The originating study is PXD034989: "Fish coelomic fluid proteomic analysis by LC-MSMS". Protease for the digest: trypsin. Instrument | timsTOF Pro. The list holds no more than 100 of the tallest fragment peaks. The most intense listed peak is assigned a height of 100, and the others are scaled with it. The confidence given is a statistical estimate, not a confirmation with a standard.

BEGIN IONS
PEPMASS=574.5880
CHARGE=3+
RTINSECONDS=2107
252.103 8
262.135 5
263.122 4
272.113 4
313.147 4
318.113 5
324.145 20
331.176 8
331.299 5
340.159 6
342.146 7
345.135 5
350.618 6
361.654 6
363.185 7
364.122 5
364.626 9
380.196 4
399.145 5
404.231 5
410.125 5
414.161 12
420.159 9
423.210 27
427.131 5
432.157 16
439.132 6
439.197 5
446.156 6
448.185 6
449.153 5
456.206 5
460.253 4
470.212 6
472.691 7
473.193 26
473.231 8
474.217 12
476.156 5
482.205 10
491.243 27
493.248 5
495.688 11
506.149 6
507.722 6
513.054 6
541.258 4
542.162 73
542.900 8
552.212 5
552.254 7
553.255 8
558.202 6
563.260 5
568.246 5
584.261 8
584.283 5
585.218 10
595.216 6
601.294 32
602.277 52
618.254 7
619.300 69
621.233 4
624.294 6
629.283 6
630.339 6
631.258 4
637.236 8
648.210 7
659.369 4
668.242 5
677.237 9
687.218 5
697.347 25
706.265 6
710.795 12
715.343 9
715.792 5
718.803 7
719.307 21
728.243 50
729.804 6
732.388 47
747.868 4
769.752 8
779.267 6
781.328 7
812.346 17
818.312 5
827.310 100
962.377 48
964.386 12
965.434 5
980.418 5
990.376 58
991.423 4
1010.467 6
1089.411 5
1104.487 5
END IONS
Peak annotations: y2 262.14, internal QTD 345.14, y3 363.19, b6^2+ 414.16, b3 423.21, internal QQTD 473.19, y4-H2O 473.23, y4-NH3 474.22, y4 491.24, b7^2+ 495.69, internal HEC(+57.02)D 542.16, internal C(+57.02)DYL 552.21, b4 552.25, y5-H2O 601.29, y5-NH3 602.28, y5 619.30, y11^2+ 718.80, y6 732.39, b6 827.31, a7 962.38, b7 990.38, y8 1010.47
Best hit: VWHEC(+57.02)DYLQQTDK
Conf.: confident
Competing matches: none found
Calculated monoisotopic mass: 1720.7515 Da | Precursor error: -5.4 ppm | Bonds covered: 10 of 12 | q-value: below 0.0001